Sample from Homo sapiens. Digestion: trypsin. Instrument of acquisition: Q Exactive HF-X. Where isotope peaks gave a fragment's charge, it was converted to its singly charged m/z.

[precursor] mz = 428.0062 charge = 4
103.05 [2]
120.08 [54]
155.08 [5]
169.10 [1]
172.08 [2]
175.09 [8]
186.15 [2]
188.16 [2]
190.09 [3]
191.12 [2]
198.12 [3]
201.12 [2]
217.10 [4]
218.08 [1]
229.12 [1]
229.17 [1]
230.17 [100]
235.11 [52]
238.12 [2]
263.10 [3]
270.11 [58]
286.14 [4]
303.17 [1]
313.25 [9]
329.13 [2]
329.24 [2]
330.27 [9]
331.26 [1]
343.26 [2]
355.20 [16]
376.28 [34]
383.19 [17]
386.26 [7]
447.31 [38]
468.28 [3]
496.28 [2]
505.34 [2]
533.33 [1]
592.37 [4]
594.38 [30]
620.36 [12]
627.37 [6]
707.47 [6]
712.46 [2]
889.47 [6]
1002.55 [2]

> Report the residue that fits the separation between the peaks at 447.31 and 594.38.
The gap amounts to 147.07; the matching residue is phenylalanine (F) at residue mass 147.07.

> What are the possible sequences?
DFK[TMT6plex]PGDLIFAK[TMT6plex]
P(correct): 0.99

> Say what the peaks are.
Imm-F 120.08 | internal-PG 155.08 | internal-DL-28 201.12 | internal-DL 229.12 | tag ion 230.17 | a2 235.11 | b2 263.10 | internal-PGD 270.11 | y1 376.28 | internal-PGDL 383.19 | y2 447.31 | internal-PGDLI 496.28 | internal-FK[TMT6plex] 505.34 | a3 592.37 | y3 594.38 | b3 620.36 | internal-K[TMT6plex]PGD 627.37 | y4 707.47 | b6 889.47 | b7 1002.55

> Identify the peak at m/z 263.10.
Assignment for m/z 263.10: b2, i.e. the first 2 residues (DF), charge 1+.

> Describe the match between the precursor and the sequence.
m/z (calc) = 428.0064; error = -0.5 ppm.

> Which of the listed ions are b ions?
b2, b3, b6 and b7.

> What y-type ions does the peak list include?
y1, y2, y3 and y4.